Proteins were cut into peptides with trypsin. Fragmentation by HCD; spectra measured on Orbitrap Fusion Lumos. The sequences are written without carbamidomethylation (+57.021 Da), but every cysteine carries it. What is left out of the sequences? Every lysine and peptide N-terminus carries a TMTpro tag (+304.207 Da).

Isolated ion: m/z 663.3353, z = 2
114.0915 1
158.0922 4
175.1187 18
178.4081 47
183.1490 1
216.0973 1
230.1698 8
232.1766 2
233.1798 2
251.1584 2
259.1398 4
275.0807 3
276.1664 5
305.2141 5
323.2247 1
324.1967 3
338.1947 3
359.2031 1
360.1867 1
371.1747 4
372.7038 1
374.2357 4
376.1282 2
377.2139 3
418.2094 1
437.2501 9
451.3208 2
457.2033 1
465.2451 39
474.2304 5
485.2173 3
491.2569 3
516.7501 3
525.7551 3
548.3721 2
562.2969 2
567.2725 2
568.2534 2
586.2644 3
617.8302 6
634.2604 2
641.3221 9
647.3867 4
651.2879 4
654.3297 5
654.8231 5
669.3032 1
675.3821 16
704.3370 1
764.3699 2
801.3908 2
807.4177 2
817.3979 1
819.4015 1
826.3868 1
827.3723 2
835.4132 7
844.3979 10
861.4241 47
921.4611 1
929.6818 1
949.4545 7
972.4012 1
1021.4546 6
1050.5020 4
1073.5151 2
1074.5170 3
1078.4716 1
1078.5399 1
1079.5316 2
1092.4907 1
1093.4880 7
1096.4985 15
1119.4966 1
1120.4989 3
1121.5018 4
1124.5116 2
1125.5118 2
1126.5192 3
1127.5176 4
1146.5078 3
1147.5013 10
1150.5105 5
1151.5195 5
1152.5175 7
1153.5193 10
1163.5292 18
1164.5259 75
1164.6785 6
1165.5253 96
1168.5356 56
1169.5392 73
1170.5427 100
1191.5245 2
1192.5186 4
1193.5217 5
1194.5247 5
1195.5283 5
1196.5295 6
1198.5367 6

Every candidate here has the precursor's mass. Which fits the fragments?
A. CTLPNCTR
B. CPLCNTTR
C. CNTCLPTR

Option B. Matching b and y ions: 5 for A, 13 for B and 5 for C.

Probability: 99%
Peaks accounted for:
y7	861.4241
b1	465.2451
y1	175.1187
b3	675.3821
y7-NH3	844.3979
a1	437.2501
b4	835.4132
b5	949.4545
y4-NH3	474.2304
cleaved tag	305.2141
parent-NH3 2+	654.8231
y2	276.1664
parent-H2O 2+	654.3297
y5	651.2879
internal PLC	371.1747
y2-NH3	259.1398
a3	647.3867
b6	1050.5020
y1-NH3	158.0922
y4	491.2569
y3	377.2139
internal PLCNT	586.2644
internal PLCN	485.2173
y5-NH3	634.2604
a4	807.4177
b2	562.2969
y6	764.3699
internal CNT	376.1282
y3-NH3	360.1867
y3-H2O	359.2031
b4-H2O	817.3979
a5	921.4611